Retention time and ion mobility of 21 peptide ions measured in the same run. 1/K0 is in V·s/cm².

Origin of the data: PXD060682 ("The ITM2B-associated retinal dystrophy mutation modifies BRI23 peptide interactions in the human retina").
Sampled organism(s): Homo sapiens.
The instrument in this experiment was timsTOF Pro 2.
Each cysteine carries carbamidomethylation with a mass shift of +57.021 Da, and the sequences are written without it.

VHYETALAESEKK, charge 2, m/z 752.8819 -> 1/K0 1.070, RT 11.0 min
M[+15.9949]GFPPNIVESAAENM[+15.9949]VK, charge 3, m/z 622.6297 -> 1/K0 0.927, RT 41.0 min
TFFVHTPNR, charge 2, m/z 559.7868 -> 1/K0 0.898, RT 17.3 min
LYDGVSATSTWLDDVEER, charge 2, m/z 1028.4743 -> 1/K0 1.197, RT 37.1 min
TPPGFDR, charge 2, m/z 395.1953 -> 1/K0 0.750, RT 10.5 min
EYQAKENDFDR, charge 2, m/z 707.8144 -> 1/K0 0.957, RT 9.3 min
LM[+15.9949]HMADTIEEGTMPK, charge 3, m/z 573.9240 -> 1/K0 0.840, RT 23.7 min
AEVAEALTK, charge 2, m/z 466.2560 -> 1/K0 0.789, RT 12.7 min
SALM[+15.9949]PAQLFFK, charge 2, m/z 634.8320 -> 1/K0 0.938, RT 40.8 min
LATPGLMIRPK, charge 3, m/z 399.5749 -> 1/K0 0.768, RT 23.1 min
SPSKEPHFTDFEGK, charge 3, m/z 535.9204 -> 1/K0 0.863, RT 15.4 min
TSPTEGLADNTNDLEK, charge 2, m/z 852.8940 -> 1/K0 1.079, RT 17.6 min
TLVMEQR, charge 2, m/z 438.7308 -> 1/K0 0.797, RT 11.7 min
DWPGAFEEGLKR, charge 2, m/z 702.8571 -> 1/K0 1.021, RT 30.0 min
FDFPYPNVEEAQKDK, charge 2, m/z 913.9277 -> 1/K0 1.128, RT 30.6 min
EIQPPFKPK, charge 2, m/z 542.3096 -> 1/K0 0.885, RT 16.3 min
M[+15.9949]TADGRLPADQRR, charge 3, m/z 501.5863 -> 1/K0 0.788, RT 6.7 min
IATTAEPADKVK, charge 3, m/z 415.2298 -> 1/K0 0.766, RT 7.9 min
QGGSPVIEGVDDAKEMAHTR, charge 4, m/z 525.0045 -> 1/K0 0.851, RT 24.9 min
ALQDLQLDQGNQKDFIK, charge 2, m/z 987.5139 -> 1/K0 1.232, RT 27.2 min
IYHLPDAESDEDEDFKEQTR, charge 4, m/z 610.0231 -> 1/K0 0.896, RT 20.9 min